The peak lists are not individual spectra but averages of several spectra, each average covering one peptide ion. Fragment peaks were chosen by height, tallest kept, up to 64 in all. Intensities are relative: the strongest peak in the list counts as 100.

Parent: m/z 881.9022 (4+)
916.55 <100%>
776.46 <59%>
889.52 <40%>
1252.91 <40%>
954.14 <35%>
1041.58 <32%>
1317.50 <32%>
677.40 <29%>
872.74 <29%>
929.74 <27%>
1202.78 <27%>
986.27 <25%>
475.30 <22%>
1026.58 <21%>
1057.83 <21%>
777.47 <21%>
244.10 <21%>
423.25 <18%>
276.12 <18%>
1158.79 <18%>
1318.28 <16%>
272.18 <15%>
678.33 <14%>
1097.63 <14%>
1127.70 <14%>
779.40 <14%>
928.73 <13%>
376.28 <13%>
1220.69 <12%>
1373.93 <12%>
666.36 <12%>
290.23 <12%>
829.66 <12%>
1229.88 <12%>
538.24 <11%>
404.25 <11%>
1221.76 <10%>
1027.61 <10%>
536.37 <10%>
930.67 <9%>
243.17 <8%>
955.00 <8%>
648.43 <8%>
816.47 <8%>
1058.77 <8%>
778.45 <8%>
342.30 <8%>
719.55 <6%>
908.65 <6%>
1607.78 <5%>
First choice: GADC(cam)FDLLETSSDEEGRPVYSVAHLVSDADNR [99%]
Modifications: carbamidomethylation on C4
Bond coverage: 15 of 31
Residues whose order the peaks leave open: G1-D3, C4-D6, T10-S11, S12-D13, G16-V22, S27-D28, D30-R32
Fragment matches: {"244.10": "b3", "272.18": "y2-NH3", "404.25": "y3", "475.30": "y4", "666.36": "b6", "677.40": "y6", "678.33": "y6 iso1", "776.46": "y7", "777.47": "y7 iso1", "779.40": "b7", "889.52": "y8", "916.55": "y25(3+)", "928.73": "y17(2+)", "954.14": "y26(3+)", "1026.58": "y9", "1027.61": "y9 iso1", "1041.58": "y28(3+) or b29(3+)", "1057.83": "y19(2+)", "1097.63": "y10", "1158.79": "y21(2+)", "1252.91": "y23(2+)", "1317.50": "y24(2+)", "1373.93": "y25(2+)"}

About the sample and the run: Material from Zea mays was analysed. MS2 fragmentation method: HCD. Fragment tolerance: 0.5 m/z.